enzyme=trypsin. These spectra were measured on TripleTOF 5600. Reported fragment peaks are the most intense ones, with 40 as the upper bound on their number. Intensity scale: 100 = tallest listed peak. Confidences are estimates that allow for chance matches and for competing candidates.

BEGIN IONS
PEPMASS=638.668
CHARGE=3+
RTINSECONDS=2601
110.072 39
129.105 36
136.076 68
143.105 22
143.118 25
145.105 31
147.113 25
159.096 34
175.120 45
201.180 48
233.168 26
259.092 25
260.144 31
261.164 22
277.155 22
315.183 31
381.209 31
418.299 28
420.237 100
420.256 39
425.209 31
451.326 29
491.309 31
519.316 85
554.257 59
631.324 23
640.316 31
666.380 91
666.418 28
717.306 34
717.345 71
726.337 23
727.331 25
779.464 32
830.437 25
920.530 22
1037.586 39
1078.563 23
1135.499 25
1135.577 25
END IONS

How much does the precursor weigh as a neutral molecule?
1912.982 Da. Working: subtract the proton mass 1.00728 from the m/z, then multiply by 3.

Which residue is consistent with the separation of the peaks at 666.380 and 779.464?
It works out to 113.084, which fits leucine or isoleucine (L/I) (residue mass 113.084).

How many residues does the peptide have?
Number of residues: 13.

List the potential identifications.
[+304.2054]-DVFLGTFLYEYSR
Assignment confidence: very strong

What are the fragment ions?
175.120 y1, 425.209 y3, 554.257 y4, 717.306 y5, 420.237 b1, 519.316 b2, 666.380 b3, 779.464 b4, 491.309 a2, 136.076 Y immonium

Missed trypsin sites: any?
None present.

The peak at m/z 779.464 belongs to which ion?
m/z 779.464 is assigned as b4, that is, the first 4 residues (DVFL), charge 1+.

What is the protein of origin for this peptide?
Albumin (ALB, P49064), residues 348 to 360.

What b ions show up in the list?
b1, b2, b3 and b4.